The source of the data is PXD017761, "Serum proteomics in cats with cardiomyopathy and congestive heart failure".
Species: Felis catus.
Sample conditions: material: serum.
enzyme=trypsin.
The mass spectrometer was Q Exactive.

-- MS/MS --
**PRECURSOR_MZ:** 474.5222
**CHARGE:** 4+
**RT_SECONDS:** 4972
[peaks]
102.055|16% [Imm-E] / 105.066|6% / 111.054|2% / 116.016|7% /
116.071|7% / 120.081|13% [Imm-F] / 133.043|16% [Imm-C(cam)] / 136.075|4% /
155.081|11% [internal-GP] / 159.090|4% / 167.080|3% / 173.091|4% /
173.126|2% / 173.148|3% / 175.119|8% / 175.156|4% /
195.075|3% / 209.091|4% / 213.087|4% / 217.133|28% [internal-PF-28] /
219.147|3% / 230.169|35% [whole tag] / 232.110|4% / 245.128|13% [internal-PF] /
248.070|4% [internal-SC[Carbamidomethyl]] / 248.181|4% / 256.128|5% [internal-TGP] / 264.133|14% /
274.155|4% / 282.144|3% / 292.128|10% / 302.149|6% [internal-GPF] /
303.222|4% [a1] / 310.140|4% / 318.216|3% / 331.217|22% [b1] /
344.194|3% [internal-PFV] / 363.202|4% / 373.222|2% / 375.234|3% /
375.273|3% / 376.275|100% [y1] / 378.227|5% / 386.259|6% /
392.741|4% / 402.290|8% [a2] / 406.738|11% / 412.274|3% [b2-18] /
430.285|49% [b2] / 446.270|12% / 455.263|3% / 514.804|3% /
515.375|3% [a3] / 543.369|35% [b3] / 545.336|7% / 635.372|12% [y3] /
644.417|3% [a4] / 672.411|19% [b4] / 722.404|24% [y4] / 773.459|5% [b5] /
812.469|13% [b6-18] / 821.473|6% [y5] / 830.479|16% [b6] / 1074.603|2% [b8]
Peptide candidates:
1. [TMT6plex]-TVLETGPFVSC[Carbamidomethyl]VK[TMT6plex], probability 99%
Chemical formula: C80[13C]8H145N17[15N]2O24S; Theoretical neutral mass: 1894.0640 Da; Precursor error: -2.3 ppm; Explained intensity: 73%; Protein: Serotransferrin (TF, A0ABI7XZV6); Residues: 48-60; Taxon: Felis catus; Order taken from the database: P7-F8, C11-V12